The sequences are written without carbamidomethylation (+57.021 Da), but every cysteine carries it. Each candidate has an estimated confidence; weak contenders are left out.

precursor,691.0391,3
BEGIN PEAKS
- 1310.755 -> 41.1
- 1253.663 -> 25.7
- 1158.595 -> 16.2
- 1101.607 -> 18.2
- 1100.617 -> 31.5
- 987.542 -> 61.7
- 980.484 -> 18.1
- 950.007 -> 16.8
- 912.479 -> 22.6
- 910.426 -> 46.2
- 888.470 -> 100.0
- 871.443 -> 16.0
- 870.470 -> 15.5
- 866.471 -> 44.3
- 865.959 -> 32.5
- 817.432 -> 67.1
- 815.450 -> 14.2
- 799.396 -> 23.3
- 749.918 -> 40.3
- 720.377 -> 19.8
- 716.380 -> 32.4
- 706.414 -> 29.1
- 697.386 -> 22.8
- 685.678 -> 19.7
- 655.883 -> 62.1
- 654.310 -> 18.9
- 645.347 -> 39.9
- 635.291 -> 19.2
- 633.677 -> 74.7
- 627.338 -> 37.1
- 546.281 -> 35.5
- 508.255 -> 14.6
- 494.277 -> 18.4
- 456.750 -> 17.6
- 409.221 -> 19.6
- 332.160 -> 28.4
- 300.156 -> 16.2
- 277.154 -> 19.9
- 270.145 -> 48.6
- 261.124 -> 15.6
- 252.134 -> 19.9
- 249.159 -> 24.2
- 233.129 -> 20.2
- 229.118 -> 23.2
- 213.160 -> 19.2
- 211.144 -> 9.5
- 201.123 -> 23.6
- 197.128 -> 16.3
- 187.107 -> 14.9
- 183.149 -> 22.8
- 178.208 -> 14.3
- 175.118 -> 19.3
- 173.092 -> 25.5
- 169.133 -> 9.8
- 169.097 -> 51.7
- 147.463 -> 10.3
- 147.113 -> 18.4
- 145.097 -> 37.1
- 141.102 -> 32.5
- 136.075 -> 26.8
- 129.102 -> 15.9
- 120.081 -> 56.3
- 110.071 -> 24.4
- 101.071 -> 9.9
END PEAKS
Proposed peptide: APATMSTPTILVATAVHAYR
Match confidence: good
Could also be: APATMSTTPILVATAVHAYR (speculative)
Two adjacent residues could be the other way round.
PTMs: none
Calculated mass: 2070.0932 Da
Precursor error: +1.1 ppm
Share of listed intensity explained: 46%
Cleavages seen: 12 of 19
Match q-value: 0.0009
Specificity: one end was not made by the enzyme
Ions assigned (first sequence): [(110.071, "imm. H"), (136.075, "imm. Y"), (141.102, "a2"), (169.097, "b2"), (175.118, "y1"), (252.134, "int(PAT-H2O)"), (270.145, "int(PAT)"), (300.156, "int(TPT)"), (409.221, "y3"), (494.277, "y9 2+"), (546.281, "y4"), (645.347, "y5"), (697.386, "y13-H2O 2+"), (706.414, "y13 2+"), (716.380, "y6"), (817.432, "y7"), (865.959, "y16 2+"), (866.471, "y16 2+ isotope"), (870.470, "y8-H2O"), (871.443, "y8-NH3"), (888.470, "y8"), (987.542, "y9"), (1100.617, "y10"), (1101.607, "y10 isotope")]

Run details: Experimental condition: run type: standard; material: synthetic tryptic peptide pool. Which instrument and fragmentation? Orbitrap Fusion ETD and HCD. The peptides are synthetic standards.